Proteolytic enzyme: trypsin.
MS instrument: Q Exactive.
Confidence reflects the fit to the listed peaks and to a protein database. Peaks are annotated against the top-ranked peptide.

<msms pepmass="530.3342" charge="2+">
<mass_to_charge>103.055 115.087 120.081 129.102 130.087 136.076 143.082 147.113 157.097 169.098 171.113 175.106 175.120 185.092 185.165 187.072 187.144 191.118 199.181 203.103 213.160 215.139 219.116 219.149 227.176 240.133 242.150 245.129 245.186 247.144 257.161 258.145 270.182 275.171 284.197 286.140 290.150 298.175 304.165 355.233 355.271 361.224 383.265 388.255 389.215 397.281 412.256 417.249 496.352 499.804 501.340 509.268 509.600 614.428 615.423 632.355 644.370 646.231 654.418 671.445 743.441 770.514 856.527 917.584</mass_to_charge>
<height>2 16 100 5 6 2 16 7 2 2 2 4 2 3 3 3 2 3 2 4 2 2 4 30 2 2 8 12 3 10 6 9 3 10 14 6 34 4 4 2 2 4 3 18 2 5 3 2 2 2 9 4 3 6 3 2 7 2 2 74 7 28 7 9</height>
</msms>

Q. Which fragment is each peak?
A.
Imm-F: 120.081
y6: 671.445
b3: 290.150
FV-CO internal: 219.149
y7: 770.514
y3: 388.255
b2: 143.082
a2: 115.087
GLI internal: 284.197
FV internal: 247.144
y2: 275.171
y4: 501.340
y8: 917.584
y2-NH3: 258.145
LQ internal: 242.150
y1: 147.113
y2-H2O: 257.161
y5: 614.428
y1-NH3: 130.087
GLIL internal: 397.281
y1-H2O: 129.102
a4: 361.224
FVG internal: 304.165
VGLI internal: 383.265
VGL internal: 270.182
LI-CO internal: 199.181
LI internal: 227.176
ILQ internal: 355.233
VG internal: 157.097
y6-NH3: 654.418
b4: 389.215
GL internal: 171.113
FVGL internal: 417.249

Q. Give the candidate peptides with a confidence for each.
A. AAFVGLILQK
Match confidence: firm

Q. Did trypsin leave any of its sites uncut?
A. The peptide contains none.

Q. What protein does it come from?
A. Aminomethyltransferase (gcvT, A0AAW9CXB5, Burkholderia thailandensis), residues 265 to 274.

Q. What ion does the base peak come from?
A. At m/z 120.081 the ion is Imm-F, which denotes the immonium ion of phenylalanine.

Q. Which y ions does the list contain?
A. y1, y2, y3, y4, y5, y6, y7 and y8.